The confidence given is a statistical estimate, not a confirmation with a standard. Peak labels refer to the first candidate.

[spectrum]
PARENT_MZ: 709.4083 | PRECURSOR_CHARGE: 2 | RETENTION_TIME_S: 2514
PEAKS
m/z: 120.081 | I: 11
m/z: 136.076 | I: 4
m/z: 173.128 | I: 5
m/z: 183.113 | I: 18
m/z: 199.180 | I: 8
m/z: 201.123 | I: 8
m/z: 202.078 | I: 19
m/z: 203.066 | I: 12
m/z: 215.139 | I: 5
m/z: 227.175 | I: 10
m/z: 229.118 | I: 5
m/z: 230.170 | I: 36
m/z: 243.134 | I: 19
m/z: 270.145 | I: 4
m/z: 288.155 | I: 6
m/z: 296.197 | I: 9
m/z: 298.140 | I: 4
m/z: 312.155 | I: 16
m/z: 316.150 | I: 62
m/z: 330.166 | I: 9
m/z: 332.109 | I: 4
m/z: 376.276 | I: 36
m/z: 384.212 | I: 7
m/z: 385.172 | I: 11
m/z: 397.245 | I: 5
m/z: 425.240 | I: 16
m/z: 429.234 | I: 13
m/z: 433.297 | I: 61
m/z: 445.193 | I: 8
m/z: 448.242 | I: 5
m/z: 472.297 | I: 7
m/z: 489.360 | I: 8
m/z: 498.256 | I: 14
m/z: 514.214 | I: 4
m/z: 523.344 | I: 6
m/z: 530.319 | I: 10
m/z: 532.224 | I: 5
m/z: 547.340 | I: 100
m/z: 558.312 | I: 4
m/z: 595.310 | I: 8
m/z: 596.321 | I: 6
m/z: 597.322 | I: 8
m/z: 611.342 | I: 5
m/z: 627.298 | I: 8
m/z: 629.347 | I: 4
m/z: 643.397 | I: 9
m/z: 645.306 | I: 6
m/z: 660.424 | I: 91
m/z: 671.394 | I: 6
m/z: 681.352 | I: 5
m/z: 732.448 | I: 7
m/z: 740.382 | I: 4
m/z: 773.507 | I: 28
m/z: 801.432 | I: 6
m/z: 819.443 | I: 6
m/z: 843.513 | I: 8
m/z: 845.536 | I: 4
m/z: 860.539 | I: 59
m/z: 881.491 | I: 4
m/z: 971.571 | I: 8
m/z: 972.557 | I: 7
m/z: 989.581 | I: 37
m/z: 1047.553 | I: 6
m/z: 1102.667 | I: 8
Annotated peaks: 173.128 -> internal-SL-CO | 183.113 -> internal-SL-H2O | 199.180 -> internal-IL-CO | 201.123 -> internal-SL | 203.066 -> b2 | 215.139 -> internal-LE-CO | 227.175 -> internal-IL | 229.118 -> internal-DI | 230.170 -> whole tag | 243.134 -> internal-LE | 288.155 -> a3 | 298.140 -> b3-H2O | 312.155 -> internal-LES-H2O | 316.150 -> b3 | 330.166 -> internal-LES | 376.276 -> y1 | 429.234 -> b4 | 433.297 -> y2 | 530.319 -> y3-NH3 | 547.340 -> y3 | 627.298 -> b6-H2O | 643.397 -> y4-NH3 | 645.306 -> b6 | 660.424 -> y4 | 740.382 -> b7-H2O | 773.507 -> y5 | 843.513 -> y6-NH3 | 860.539 -> y6 | 971.571 -> y7-H2O | 972.557 -> y7-NH3 | 989.581 -> y7 | 1102.667 -> y8
ID: SDILESLLNGK(tmt)
ID confidence: confident
Modified residues: a TMT 6/10/11-plex tag on K11
Calculated mass: 1416.8027 Da
Explained intensity: 76%

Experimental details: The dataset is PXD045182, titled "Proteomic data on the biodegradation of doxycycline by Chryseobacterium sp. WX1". Origin (species): Chryseobacterium sp. P567. Sample conditions: strain: WX1; material: cells; time: 24 h; medium: doxycycline degradation medium. The digest was prepared with trypsin. Instrument: Orbitrap Exploris 480 (fragmentation by HCD).